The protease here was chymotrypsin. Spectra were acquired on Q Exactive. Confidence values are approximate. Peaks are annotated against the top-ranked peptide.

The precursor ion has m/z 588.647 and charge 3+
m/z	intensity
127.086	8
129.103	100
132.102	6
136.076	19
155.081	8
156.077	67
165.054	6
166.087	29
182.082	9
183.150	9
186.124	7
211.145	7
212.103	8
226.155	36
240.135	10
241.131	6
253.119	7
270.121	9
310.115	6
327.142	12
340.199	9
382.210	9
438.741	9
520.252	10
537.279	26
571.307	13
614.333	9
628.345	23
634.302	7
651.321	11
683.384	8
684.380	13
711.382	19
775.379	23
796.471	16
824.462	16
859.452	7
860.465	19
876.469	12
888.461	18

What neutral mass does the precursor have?
The expression (m/z − 1.00728) × 3 evaluates to 1762.919 Da.

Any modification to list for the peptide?
Yes - oxidation on M7.

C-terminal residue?
Residue: histidine (H).

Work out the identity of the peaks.
y1 (156.077); int(LP-CO) (183.150); int(LP) (211.145); y4-NH3++ (212.103); int(PK) (226.155); b2-NH3 (241.131); y2 (270.121); y3-NH3 (310.115); y3 (327.142); int(PKN) (340.199); int(NPLG) (382.210); y8++ (438.741); y5-NH3 (520.252); y5 (537.279); b11++ (614.333); b6 (628.345); y6-NH3 (634.302); y6 (651.321); b7-CH4SO (711.382); b7 (775.379); b8-CH4SO (824.462); y8-NH3 (859.452); a8 (860.465); y8 (876.469); b8 (888.461)

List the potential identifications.
#1 TRAIEGM[Oxidation]LPKNPLGNH (almost certain, 99%)

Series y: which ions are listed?
y1, y2, y3, y5, y6 and y8.

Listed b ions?
b6, b7, b8 and b11.

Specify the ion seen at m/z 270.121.
The peak at m/z 270.121 is y2: the last 2 residues (NH), charge 1+.